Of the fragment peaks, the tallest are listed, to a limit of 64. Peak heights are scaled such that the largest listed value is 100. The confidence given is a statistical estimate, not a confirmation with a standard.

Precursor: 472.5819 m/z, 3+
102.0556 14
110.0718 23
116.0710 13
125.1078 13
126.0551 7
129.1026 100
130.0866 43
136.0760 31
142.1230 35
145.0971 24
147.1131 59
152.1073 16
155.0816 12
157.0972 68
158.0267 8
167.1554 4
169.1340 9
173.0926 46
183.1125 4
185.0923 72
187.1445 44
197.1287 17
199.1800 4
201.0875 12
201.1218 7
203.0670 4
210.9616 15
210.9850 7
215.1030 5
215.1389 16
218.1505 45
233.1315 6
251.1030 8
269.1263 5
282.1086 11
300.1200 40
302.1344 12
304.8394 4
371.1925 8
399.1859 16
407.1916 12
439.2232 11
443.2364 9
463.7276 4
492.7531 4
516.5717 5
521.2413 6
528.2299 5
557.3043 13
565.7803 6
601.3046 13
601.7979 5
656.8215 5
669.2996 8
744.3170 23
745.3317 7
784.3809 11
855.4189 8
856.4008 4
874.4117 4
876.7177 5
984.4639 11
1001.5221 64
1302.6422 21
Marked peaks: 102.06 -> imm. E, 129.10 -> y1-H2O, 130.09 -> y1-NH3, 147.11 -> y1, 187.14 -> a2, 197.13 -> b2-H2O, 201.12 -> y2-NH3, 215.14 -> b2, 218.15 -> y2, 302.13 -> internal TAE, 399.19 -> internal TAEP, 492.75 -> y8-NH3²⁺, 521.24 -> y4, 565.78 -> y9²⁺, 601.30 -> y10²⁺, 784.38 -> internal PNRIC[Carbamidomethyl]E[Methyl], 1001.52 -> y8, 1302.64 -> y11
Best candidate: LTAEPNRIC[Carbamidomethyl]E[Methyl]AK
P(correct): 0.80
Runners-up: LTAEPNR[Methyl]IC[Carbamidomethyl]EAK [0.10]
The fragments leave the site open.
Species: Bacillus subtilis
Observed mass: 1414.724 Da

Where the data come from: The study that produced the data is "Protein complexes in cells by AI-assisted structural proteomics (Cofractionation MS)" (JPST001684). In terms of species, the sample is from Bacillus subtilis subsp. subtilis str. 168. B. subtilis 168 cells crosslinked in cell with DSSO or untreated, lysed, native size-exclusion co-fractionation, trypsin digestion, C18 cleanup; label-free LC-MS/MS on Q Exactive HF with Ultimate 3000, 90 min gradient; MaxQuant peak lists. Sample details: strain: 168. Protein digestion was performed with trypsin.